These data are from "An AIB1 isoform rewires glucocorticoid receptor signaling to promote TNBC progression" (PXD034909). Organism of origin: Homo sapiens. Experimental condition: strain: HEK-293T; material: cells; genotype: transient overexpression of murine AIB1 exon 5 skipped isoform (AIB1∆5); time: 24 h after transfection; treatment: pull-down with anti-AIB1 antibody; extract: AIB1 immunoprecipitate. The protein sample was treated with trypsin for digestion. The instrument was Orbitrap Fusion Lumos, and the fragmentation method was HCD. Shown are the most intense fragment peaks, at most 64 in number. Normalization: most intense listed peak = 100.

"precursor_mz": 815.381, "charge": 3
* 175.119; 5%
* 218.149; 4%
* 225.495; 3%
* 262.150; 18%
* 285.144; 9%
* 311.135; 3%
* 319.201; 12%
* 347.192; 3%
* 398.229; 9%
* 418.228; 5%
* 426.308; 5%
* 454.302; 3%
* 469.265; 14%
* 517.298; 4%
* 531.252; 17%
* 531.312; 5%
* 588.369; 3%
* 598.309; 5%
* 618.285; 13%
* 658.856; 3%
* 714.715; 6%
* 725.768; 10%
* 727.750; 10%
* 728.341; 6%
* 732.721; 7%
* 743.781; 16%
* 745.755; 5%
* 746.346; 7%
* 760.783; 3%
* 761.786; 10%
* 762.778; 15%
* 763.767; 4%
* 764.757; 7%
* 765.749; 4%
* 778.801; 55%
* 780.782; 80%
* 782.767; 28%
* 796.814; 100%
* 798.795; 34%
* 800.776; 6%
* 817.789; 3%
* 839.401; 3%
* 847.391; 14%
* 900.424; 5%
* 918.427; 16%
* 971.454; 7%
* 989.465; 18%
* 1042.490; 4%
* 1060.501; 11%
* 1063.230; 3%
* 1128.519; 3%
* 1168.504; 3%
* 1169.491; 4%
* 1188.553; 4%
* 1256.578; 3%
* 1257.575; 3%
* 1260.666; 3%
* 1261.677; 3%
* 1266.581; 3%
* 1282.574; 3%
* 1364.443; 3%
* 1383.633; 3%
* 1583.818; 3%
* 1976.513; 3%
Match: LGLGLDDESNNQQAAATQSPGDSR (confident, 99%)
Chemical formula: C97H158N32O42 | Share of listed intensity explained: 23% | Bonds covered: 13 of 23 | Residues the ladder does not order: L1-L5, D6-S9, P20-D22
Fragment matches: 175.119 (y1); 262.150 (y2); 426.308 (a5); 454.302 (b5); 531.252 (y5); 618.285 (y6); 746.346 (y7); 847.391 (y8); 900.424 (b9); 918.427 (y9); 971.454 (y10-H2O); 989.465 (y10); 1042.490 (y11-H2O); 1060.501 (y11); 1128.519 (b11); 1188.553 (y12); 1256.578 (b12); 1257.575 (b12 iso1)